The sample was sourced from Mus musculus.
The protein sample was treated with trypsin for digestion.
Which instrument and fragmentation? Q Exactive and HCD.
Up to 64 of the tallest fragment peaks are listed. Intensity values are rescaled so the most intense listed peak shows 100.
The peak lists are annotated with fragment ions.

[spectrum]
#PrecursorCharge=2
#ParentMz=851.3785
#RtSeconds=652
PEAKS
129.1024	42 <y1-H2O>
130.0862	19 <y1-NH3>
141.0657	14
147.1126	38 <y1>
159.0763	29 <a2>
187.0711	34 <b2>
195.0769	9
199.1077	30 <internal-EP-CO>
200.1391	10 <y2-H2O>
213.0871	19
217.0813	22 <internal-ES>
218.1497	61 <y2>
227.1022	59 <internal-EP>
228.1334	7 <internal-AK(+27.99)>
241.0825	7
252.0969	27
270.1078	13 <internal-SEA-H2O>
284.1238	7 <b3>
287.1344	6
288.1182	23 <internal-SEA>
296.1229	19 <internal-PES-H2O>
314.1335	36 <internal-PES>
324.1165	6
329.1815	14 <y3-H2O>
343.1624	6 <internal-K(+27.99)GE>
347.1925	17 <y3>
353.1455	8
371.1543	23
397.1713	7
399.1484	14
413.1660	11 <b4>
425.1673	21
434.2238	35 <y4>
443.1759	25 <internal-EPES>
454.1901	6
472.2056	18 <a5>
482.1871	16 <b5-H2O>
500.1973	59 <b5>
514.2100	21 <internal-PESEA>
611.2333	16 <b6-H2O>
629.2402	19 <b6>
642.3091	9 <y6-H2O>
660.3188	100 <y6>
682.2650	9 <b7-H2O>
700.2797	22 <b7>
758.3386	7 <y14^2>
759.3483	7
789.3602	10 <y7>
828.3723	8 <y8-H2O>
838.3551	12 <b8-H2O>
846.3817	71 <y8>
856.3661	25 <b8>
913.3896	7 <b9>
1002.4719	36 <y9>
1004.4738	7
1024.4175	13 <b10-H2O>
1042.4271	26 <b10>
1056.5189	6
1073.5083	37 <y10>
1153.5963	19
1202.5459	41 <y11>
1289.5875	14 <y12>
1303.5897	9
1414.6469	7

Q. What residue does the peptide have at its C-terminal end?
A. Lysine, written K.

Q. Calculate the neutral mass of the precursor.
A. Subtract 1.00728 from the m/z and multiply the result by 2: 1700.742 Da.

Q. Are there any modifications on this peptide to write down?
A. Reportable modification: yes; formylation on K8.

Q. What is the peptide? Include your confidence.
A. GEPESEAK(+27.99)GEPESEAK (90%)

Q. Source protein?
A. Germ cell nuclear acidic protein (Gcna, A0A1D9BZF0), residues 175 to 190.

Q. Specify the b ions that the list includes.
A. b2, b3, b4, b5, b6, b7, b8, b9 and b10.

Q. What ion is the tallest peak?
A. That peak, m/z 660.3188, is y6: the last 6 residues (PESEAK), charge 1+.